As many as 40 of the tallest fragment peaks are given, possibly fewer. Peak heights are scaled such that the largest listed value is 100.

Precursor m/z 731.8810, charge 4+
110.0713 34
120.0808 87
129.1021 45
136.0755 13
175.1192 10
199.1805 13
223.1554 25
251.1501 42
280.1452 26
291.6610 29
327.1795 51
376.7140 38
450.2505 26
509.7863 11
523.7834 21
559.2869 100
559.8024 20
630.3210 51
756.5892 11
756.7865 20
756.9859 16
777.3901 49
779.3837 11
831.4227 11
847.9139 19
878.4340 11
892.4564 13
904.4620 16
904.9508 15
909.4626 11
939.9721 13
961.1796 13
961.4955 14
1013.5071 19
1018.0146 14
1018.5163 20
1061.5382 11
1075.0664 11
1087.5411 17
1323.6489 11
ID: HLPPHAVFFALGGEKFDGNLFAPEASR - 99%
Mods: none; Chemical formula: C137H198N36O36; Monoisotopic mass: 2923.4769 Da; Error: +6.1 ppm; Intensity explained: 71%; Bond coverage: 14 of 26; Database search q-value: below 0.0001; From protein: UDP-N-acetylmuramoyl-tripeptide--D-alanyl-D-alanine ligase (murF, B2UPL4); Measured neutral mass: 2923.495 Da; Order not shown by the fragments: H1-L2, P3-H5, G12-D17, G18-N19, P23-S26
Identified fragments: 559.2869: y5 | 120.0808: Imm-F | 327.1795: b6^2 | 630.3210: y6 | 777.3901: y7 | 251.1501: b2 | 376.7140: b7^2 | 110.0713: Imm-H | 291.6610: b5^2 | 450.2505: b8^2 | 280.1452: y5^2 | 223.1554: a2 | 523.7834: b9^2 | 1018.5163: b19^2 isotope | 847.9139: y16^2 | 1013.5071: y19^2 | 904.4620: y17^2 | 1018.0146: b19^2 | 939.9721: y18^2 | 1061.5382: y10 | 175.1192: y1

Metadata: This one is from Akkermansia muciniphila ATCC BAA-835. Sample details: strain: MucT (ATCC BAA-835); material: cells; medium: basal medium; treatment: vehicle control; time: 21 h. Digestion was done with trypsin. The fragmentation method was HCD, and the measurements were made on Orbitrap Exploris 480.